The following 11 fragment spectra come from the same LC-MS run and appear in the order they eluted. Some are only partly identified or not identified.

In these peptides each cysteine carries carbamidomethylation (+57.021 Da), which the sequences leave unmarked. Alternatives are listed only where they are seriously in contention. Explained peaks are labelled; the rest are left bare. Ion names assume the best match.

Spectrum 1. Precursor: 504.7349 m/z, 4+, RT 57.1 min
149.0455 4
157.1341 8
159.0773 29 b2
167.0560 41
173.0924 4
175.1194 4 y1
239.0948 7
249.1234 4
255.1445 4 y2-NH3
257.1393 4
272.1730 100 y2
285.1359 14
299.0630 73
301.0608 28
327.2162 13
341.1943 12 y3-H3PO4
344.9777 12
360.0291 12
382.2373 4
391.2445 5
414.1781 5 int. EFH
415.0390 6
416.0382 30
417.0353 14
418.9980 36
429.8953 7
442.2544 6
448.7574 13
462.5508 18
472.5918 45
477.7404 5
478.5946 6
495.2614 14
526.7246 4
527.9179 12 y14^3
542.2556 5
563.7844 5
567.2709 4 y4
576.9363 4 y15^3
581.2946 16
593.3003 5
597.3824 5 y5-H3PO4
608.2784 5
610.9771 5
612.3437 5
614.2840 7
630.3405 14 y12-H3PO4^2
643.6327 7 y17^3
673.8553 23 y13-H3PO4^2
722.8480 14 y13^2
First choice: SAEFHSSSNSSSLKKS[Phospho]PR
Match confidence: 0.98
Protein: Protein pad-1 (pad-1, Q9XW10)
Residues: 403-420
Protein's organism: Caenorhabditis elegans

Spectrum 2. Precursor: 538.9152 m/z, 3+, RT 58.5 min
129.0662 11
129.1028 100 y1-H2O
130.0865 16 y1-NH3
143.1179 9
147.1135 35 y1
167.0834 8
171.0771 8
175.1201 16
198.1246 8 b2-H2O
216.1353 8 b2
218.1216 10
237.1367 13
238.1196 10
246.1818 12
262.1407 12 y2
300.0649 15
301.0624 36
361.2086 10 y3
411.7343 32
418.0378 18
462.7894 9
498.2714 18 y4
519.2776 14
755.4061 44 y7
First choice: KSS[Phospho]TTSSTGSLHVDK
Match confidence: 0.20
Lower-ranked matches: KSSTTS[Phospho]STGSLHVDK - 0.20; KSSTTSS[Phospho]TGSLHVDK - 0.15; KSST[Phospho]TSSTGSLHVDK - 0.10
Same sequence; the site is what is uncertain.

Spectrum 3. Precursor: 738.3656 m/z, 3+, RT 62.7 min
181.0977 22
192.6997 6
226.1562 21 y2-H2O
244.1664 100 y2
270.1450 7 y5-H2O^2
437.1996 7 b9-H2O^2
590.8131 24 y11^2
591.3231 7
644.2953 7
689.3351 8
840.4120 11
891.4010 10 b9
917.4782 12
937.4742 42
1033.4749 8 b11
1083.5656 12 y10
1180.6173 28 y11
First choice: KS[Phospho]SAPAPTAAAPPATKEPTDPK
Match confidence: 0.25
Lower-ranked matches: KSS[Phospho]APAPTAAAPPATKEPTDPK - 0.20; KSSAPAPT[Phospho]AAAPPATKEPTDPK - 0.15
Same sequence; the site is what is uncertain.

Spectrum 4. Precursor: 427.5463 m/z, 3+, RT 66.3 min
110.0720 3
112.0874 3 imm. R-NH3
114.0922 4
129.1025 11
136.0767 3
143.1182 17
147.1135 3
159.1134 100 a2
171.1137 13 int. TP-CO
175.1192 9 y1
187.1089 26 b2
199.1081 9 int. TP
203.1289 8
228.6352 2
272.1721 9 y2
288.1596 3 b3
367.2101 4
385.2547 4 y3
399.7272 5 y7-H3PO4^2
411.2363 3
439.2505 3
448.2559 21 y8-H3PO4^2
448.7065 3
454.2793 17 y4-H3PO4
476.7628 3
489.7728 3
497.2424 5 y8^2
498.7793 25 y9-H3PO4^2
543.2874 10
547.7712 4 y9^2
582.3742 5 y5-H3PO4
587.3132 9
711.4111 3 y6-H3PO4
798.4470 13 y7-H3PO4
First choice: SVTPSEKS[Phospho]LPR
Match confidence: 0.98
Protein: Calcineurin-interacting protein 2 (cnp-2, Q9U2D6)
Residues: 607-617
Protein's organism: Caenorhabditis elegans

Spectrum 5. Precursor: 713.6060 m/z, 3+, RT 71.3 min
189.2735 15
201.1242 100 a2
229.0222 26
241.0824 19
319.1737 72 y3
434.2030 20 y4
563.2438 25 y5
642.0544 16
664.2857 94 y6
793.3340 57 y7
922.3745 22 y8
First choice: DIPHEDVS[Phospho]DEEETEDGSR
Match confidence: 0.90
Protein: Daf-12-interacting protein 1 (din-1, G5EGK6)
Residues: 1393-1410
Protein's organism: Caenorhabditis elegans

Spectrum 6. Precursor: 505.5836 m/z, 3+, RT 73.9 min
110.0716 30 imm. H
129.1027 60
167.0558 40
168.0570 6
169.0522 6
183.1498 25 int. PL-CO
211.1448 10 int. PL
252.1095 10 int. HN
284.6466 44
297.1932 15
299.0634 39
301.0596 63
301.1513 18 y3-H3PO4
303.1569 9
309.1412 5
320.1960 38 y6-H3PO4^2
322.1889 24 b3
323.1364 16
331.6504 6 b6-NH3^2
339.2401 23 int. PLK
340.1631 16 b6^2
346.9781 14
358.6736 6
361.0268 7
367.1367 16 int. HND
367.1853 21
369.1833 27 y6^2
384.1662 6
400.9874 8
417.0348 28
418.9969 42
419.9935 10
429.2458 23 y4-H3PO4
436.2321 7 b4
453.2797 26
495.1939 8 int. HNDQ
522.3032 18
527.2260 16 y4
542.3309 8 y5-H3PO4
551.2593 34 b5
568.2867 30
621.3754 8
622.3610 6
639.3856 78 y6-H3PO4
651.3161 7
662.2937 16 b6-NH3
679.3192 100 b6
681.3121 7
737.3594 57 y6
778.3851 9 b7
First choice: ALHNDQVPLKNS[Phospho]V
Match confidence: 0.99
Protein: Ig-like domain-containing protein (zig-11, Q9BPN5)
Residues: 292-304
Protein's organism: Caenorhabditis elegans

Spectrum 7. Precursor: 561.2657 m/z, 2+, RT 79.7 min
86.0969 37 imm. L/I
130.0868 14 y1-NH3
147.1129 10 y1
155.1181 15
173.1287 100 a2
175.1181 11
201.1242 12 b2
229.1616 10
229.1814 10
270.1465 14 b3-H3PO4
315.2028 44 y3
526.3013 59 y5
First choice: SLS[Phospho]LDPNPAK
Match confidence: 0.80
Lower-ranked matches: S[Phospho]LSLDPNPAK - 0.15
Same sequence; the site is what is uncertain.
Protein: Integrator complex subunit 11 (ints-11, Q9U3K2)
Residues: 468-477
Protein's organism: Caenorhabditis elegans

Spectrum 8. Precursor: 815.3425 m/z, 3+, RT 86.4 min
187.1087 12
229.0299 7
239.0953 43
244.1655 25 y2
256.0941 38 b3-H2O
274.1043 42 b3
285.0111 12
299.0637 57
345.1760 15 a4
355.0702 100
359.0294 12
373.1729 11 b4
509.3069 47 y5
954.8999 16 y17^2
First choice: ASDVYGDEEDS[Phospho]PKDFAEPPAPK
Match confidence: 0.60

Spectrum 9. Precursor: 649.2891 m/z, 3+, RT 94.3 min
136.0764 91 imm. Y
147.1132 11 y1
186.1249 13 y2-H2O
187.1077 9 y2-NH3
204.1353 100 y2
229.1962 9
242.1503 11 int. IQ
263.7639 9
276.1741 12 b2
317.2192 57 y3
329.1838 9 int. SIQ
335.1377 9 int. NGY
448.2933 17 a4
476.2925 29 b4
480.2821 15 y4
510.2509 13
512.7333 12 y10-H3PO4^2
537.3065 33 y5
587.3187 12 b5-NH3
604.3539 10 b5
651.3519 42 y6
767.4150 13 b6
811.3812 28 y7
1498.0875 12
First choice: KFSIQYGS[Phospho]GSCNGYLGK
Match confidence: 0.80
Lower-ranked matches: KFSIQYGSGS[Phospho]CNGYLGK - 0.20
Same sequence; the site is what is uncertain.
Protein: Aspartic protease 1 (asp-1, G5EEI4)
Residues: 131-147
Protein's organism: Caenorhabditis elegans

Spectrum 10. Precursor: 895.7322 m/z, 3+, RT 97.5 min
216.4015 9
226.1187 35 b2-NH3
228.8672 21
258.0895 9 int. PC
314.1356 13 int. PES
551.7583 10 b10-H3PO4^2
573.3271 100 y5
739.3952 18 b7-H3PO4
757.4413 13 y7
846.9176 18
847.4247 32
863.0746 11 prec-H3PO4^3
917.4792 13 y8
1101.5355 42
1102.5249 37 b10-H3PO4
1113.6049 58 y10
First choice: NKGEART[Phospho]PVS[Phospho]PCDPVCAIPESIK
Match confidence: 0.90
Protein: Kinesin-like protein unc-104 (unc-104, P23678)
Residues: 1324-1346
Protein's organism: Caenorhabditis elegans

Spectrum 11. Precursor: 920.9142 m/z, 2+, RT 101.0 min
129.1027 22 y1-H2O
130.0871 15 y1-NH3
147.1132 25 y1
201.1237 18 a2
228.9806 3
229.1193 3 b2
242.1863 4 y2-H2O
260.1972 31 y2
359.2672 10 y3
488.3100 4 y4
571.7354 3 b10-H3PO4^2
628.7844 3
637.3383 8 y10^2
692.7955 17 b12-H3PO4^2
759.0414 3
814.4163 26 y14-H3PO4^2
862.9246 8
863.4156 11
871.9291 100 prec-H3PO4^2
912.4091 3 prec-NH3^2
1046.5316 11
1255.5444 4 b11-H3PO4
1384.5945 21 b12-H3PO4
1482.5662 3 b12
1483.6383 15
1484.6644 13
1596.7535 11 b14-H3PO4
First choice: DIGS[Phospho]DEEREEIEVLK
Match confidence: 0.99
Protein: BUD13 homolog (bud-13, P30640)
Residues: 54-68
Protein's organism: Caenorhabditis elegans

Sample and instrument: The origin of the sample is Caenorhabditis elegans. Sample details: material: whole animals, neuronal proteins labelled by TurboID; genotype: pan-neuronal pkc-1(A160E) gain of function; pan-neuronal TurboID; time: young adult; extract: streptavidin-enriched proteins, phosphopeptides. Cleavage enzyme: trypsin. How were the spectra acquired? On Q Exactive HF, using HCD.